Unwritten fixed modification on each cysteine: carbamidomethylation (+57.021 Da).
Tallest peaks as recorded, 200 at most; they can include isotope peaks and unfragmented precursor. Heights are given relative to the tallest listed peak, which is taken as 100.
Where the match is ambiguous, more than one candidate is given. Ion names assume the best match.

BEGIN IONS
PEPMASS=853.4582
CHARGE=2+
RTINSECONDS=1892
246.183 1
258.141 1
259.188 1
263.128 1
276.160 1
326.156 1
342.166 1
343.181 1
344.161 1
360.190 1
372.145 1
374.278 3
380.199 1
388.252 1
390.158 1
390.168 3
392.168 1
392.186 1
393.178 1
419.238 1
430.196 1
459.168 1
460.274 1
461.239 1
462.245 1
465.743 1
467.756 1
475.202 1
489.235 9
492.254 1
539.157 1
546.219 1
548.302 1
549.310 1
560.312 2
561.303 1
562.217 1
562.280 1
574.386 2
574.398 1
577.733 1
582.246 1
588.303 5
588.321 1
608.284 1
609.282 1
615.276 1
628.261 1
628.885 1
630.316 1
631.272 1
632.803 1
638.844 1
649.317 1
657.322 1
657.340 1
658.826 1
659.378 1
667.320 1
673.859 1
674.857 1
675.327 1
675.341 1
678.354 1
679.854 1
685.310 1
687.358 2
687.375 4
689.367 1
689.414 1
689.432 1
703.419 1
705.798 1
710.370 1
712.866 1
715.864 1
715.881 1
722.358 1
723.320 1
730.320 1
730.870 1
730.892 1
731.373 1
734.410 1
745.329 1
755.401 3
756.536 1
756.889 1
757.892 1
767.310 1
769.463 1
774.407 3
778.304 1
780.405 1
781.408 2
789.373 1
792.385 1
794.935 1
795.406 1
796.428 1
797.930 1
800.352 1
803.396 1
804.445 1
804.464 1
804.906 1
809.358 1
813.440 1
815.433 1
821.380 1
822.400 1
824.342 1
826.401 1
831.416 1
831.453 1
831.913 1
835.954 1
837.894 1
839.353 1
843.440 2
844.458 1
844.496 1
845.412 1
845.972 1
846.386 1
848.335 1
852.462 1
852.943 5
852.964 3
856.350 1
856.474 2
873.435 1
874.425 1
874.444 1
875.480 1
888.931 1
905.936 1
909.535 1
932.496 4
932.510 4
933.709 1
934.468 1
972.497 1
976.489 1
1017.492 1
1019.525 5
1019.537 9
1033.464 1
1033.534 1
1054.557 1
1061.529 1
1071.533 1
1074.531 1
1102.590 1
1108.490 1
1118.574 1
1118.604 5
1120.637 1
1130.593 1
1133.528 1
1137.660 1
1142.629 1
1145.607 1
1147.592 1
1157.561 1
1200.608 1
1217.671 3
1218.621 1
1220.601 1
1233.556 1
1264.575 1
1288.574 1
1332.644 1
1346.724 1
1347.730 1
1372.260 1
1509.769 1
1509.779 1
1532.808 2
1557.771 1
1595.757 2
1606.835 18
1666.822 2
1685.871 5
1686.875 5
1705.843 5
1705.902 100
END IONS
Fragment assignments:
246.183: y2+
360.190: b3+
374.278: y3+
390.168: int PYE
461.239: a4+
462.245: a4+ M+1
489.235: b4+
560.312: a5+
574.398: y5+
588.303: b5+
659.378: a6+
673.859: y13++
675.341: int PYEVVS
687.375: b6+
689.432: y6+
722.358: b14-NH3++
730.870: b14++
731.373: b14++ M+1
755.401: y14++
774.407: b7+
780.405: b15++
795.406: y15-NH3++
804.445: y7+
831.416: b8+
844.458: precursor-H2O++
875.480: y8+
932.510: y9+
1017.492: b10+
1019.537: y10+
1118.604: y11+
1217.671: y12+
1233.556: b12+
1332.644: b13+
1346.724: y13+
1347.730: y13+ M+1
1509.779: y14+
1606.835: y15+
1705.902: precursor+
Peptide: VPYEVVSGAN(+0.98)DTVKVK
Chance of being right: 98%
Other possibilities: n/a
Molecular formula: C76H124N18O26; Calculated monoisotopic mass: 1704.8934 Da; Intensity explained: 61%; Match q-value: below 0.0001; Source protein: Chaperone protein DnaK (dnaK, A0A3M7LBM4); Organism: Chryseobacterium nematophagum; Observed mass: 1704.902 Da; Order not fixed by the main ion series: none

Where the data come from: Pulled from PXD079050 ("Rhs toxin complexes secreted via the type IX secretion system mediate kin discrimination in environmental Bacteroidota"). Source species: Chryseobacterium nematophagum. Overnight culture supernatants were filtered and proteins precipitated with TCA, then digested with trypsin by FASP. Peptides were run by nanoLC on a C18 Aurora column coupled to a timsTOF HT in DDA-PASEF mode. Recorded for this sample: material: culture supernatant (secreted proteins); genotype: wild type; time: overnight culture; extract: TCA precipitation. The proteins had been digested by trypsin. The instrument used was timsTOF HT.